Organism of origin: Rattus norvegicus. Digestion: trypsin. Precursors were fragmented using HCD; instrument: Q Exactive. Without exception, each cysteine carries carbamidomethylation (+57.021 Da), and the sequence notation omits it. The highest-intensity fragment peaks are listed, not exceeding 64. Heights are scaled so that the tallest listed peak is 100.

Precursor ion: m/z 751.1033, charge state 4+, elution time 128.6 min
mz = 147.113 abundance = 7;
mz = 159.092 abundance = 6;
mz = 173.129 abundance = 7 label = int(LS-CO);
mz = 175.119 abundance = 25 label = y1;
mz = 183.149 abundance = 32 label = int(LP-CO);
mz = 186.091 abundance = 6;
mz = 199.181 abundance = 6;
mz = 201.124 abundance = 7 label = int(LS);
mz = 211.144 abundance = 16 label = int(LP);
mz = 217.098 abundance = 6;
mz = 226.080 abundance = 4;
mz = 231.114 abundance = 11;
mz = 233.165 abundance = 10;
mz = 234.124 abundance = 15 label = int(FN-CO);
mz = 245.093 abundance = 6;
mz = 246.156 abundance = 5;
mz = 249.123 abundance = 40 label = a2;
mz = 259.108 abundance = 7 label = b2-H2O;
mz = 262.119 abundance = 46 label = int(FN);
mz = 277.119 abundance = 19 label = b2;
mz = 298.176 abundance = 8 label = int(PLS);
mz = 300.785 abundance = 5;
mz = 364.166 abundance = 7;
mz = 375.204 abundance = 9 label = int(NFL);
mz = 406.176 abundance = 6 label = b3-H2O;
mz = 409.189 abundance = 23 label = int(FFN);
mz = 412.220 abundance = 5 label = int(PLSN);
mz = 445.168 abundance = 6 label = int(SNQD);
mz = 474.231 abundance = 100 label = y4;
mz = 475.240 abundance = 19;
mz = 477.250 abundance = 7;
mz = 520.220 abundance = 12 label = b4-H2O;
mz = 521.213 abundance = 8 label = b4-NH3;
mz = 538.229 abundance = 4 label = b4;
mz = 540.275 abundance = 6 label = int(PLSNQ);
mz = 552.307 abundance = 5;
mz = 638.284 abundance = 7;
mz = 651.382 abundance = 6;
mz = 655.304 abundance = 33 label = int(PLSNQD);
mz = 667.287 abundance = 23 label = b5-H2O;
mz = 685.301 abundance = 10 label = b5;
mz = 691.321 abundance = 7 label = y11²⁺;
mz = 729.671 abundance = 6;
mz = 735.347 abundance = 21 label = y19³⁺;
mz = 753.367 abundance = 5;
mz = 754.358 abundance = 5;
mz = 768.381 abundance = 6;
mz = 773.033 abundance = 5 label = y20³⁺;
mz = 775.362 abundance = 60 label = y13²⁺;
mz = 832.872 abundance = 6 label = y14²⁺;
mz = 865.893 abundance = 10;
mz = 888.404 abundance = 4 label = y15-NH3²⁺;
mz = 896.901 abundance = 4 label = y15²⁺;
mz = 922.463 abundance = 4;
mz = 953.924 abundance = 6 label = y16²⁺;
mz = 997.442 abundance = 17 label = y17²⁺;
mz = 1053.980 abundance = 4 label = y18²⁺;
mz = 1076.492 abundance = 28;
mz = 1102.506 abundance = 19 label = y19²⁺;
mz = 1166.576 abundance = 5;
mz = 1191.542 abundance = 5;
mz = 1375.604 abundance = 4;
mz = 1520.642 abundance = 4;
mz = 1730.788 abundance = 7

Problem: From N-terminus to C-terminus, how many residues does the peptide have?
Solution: 25 residues long.

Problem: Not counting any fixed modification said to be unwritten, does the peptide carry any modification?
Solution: Nope.

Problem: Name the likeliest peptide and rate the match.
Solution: EFFNFLPLSNQDPAPIRECHDPSDR
Chance of being right: 99%